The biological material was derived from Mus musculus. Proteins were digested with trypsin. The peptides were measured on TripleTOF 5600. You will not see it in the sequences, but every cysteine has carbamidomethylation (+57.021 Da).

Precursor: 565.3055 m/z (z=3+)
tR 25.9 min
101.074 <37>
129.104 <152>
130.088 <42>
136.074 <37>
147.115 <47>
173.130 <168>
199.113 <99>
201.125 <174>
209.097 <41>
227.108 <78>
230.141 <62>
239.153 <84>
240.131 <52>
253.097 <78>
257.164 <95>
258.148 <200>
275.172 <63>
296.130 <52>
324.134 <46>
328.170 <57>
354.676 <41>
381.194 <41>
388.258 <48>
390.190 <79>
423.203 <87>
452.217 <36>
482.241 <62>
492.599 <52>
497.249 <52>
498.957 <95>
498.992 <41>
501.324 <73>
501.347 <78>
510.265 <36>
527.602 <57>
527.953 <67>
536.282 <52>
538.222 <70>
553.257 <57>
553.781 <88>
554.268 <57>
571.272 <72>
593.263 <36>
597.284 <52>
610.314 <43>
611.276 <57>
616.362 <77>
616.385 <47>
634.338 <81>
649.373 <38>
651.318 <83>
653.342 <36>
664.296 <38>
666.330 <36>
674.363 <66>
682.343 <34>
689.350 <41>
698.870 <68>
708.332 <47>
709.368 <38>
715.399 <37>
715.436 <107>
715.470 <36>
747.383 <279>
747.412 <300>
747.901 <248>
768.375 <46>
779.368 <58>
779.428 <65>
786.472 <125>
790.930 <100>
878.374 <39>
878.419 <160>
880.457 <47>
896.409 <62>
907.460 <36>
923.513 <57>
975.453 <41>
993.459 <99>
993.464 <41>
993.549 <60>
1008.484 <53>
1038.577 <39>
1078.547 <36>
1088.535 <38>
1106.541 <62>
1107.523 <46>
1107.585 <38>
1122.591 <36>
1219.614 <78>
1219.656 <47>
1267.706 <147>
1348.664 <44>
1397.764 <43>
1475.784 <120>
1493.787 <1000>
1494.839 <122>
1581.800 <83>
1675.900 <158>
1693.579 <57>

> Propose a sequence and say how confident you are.
  LSPETKDHAVDLIQK (prob. 0.99)

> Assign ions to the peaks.
| m/z | ion |
|---|---|
| 129.104 | y1-H2O+ |
| 130.088 | y1-NH3+ |
| 147.115 | y1+ |
| 173.130 | a2+ |
| 201.125 | b2+ |
| 258.148 | y2-NH3+ |
| 275.172 | y2+ |
| 388.258 | y3+ |
| 423.203 | int. DHAV |
| 482.241 | int. TKDH |
| 501.347 | y4+ |
| 510.265 | b5-H2O+ |
| 571.272 | int. PETKD |
| 597.284 | b11++ |
| 616.362 | y5+ |
| 698.870 | y12++ |
| 708.332 | int. PETKDH |
| 715.436 | y6+ |
| 747.412 | y13++ |
| 786.472 | y7+ |
| 790.930 | y14++ |
| 923.513 | y8+ |
| 1038.577 | y9+ |
| 1078.547 | b10+ |
| 1267.706 | y11+ |
| 1475.784 | y13-H2O+ |
| 1493.787 | y13+ |

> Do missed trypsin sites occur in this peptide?
1 altogether: after K6.

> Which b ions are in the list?
b2, b10 and b11.